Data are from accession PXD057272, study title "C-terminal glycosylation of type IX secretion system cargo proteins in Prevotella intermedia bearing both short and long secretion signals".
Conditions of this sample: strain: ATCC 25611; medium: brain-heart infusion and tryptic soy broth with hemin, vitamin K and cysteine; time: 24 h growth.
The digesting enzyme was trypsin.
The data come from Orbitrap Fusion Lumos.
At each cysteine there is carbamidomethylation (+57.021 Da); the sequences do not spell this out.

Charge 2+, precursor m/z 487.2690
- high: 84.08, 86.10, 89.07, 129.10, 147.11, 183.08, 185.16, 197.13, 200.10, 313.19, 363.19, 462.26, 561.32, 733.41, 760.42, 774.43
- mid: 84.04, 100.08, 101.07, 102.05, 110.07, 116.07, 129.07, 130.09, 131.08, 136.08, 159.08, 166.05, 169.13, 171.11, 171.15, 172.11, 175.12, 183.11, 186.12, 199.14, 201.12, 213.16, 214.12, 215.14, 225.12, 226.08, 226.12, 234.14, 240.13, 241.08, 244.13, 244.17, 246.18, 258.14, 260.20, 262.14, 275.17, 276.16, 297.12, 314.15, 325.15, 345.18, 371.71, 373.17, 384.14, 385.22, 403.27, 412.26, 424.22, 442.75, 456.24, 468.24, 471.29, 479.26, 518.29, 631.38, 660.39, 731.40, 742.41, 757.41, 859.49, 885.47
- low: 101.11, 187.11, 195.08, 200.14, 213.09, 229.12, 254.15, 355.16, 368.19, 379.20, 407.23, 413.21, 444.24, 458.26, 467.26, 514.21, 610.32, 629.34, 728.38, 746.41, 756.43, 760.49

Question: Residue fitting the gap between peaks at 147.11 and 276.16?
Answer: They sit 129.05 apart, and that matches glutamate (E) (residue mass 129.04).

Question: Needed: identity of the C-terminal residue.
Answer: The residue is lysine (K).

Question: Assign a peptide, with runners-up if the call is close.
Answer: AQNVVVSEK, 0.99

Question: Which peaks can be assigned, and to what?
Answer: {"147.11": "y1", "276.16": "y2", "363.19": "y3", "462.26": "y4", "561.32": "y5", "660.39": "y6", "774.43": "y7", "200.10": "b2", "314.15": "b3", "413.21": "b4", "129.10": "y1-H2O", "130.09": "y1-NH3", "258.14": "y2-H2O", "345.18": "y3-H2O", "444.24": "y4-H2O", "756.43": "y7-H2O", "757.41": "y7-NH3", "885.47": "y8-NH3", "442.75": "y8-H2O++", "183.08": "b2-NH3", "297.12": "b3-NH3", "172.11": "a2", "385.22": "a4", "171.15": "internal-VV-CO", "186.12": "internal-NV-CO", "187.11": "internal-VS", "199.14": "internal-VV", "214.12": "internal-NV", "313.19": "internal-NVV", "412.26": "internal-NVVV", "84.04": "immonium E-H2O", "84.08": "immonium K-NH3", "101.07": "immonium Q", "101.11": "immonium K", "102.05": "immonium E"}

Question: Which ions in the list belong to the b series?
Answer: b2, b3 and b4.

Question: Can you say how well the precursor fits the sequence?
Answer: The computed m/z is 487.2693; the error is therefore -0.6 ppm.

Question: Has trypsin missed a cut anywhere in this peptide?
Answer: None were missed.

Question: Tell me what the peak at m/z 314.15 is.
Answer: What appears at m/z 314.15 is b3, namely the first 3 residues (AQN), charge 1+.